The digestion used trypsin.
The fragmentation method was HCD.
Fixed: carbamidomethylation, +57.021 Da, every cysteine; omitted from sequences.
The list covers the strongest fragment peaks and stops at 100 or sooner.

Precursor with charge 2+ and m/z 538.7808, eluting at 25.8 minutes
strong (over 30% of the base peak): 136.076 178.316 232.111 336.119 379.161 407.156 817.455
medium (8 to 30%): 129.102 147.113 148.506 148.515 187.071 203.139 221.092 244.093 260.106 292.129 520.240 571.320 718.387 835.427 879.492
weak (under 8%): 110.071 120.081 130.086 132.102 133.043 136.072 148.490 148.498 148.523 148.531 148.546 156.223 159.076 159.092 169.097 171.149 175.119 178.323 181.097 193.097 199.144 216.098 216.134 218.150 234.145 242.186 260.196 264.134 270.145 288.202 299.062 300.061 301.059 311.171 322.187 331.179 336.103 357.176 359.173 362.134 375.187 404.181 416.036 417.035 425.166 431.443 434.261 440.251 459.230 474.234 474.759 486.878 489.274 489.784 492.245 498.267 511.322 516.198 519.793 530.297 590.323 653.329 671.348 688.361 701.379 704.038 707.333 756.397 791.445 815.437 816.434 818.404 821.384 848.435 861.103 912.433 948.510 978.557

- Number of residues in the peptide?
  A total of 9 residues.

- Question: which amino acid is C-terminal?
  Lysine, K.

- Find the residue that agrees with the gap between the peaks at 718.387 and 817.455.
  The residue mass of valine (V) is 99.068, which matches the gap of 99.068.

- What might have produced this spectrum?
  1. CVVFHSLSK, 99%

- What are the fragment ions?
  110.071: H immonium | 120.081: F immonium | 129.102: y1-H2O | 130.086: y1-NH3 | 133.043: a1 | 147.113: y1 | 216.134: y2-H2O | 232.111: a2 | 234.145: y2 | 260.106: b2 | 331.179: a3 | 359.173: b3 | 434.261: y4 | 571.320: y5 | 718.387: y6 | 817.455: y7 | 912.433: b8-H2O

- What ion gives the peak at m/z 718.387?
  The m/z 718.387 peak is y6, meaning the last 6 residues (FHSLSK), charge 1+.

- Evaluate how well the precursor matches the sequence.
  The m/z should be 538.7815 in theory, so the error is -1.3 ppm.

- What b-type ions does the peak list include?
  b2 and b3.